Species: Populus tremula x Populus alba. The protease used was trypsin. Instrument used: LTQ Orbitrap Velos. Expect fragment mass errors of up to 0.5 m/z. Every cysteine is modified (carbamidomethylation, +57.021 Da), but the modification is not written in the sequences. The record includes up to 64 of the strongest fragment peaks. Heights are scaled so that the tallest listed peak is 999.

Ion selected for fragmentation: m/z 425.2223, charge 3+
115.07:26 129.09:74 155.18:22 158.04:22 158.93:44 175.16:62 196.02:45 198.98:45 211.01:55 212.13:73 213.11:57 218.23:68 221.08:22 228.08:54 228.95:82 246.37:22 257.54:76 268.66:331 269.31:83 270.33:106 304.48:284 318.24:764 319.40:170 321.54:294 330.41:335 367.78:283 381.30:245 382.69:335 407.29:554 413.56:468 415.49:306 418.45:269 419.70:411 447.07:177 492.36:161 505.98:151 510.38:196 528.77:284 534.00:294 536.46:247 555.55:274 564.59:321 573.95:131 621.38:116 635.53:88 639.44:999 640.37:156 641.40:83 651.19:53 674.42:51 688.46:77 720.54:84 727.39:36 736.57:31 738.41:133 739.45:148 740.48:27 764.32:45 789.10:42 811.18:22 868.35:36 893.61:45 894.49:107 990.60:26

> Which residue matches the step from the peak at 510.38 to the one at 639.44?
Difference 129.06, in line with glutamate (E) (residue mass 129.04).

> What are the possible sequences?
LRHEVEEYAK
Confidence in the match: confident

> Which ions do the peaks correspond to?
y2 218.23, b4²⁺ 268.66, b2 270.33, b5²⁺ 318.24, y3 381.30, b6²⁺ 382.69, b3 407.29, precursor-H2O³⁺ 419.70, y4-H2O 492.36, y4 510.38, b8²⁺ 528.77, b4 536.46, b9-H2O²⁺ 555.55, b9²⁺ 564.59, y5-H2O 621.38, b5 635.53, y5 639.44, y5 isotope 640.37, y6 738.41, b7 893.61

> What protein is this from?
Serine hydroxymethyltransferase (POPTR_008G002900, B9HK13, Populus trichocarpa), residues 495 to 504 (not unique: other genes encoding it, 2).